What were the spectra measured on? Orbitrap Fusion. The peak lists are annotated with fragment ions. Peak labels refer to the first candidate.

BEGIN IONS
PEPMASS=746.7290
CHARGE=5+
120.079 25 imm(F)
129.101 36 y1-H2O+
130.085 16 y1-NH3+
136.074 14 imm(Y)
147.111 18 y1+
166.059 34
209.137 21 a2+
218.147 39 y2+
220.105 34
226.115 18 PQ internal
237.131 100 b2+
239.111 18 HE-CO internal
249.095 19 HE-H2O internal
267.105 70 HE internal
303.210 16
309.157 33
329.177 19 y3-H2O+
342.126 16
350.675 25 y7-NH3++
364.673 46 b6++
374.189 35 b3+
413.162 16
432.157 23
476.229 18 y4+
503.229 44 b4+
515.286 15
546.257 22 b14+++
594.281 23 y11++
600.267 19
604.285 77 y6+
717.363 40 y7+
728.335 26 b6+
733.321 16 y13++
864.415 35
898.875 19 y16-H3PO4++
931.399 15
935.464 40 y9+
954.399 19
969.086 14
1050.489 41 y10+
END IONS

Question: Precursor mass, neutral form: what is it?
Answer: Using (m/z − 1.00728) × 5, the mass is 3728.609 Da.

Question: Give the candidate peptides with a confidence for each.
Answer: VHHEPQLSDKVHNDAQS[+79.9663]FDYDHDAFLGAEEAK, 0.85; else VHHEPQLS[+79.9663]DKVHNDAQSFDYDHDAFLGAEEAK, 0.10
These differ only in where the modification sits.

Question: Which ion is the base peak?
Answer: You are looking at b2+ at m/z 237.131, which corresponds to the first 2 residues (VH), charge 1+.

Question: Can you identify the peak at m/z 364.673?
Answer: That peak, m/z 364.673, is b6++: the first 6 residues (VHHEPQ), charge 2+.

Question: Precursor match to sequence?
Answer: Theory gives m/z 746.7307; the error is then -2.2 ppm.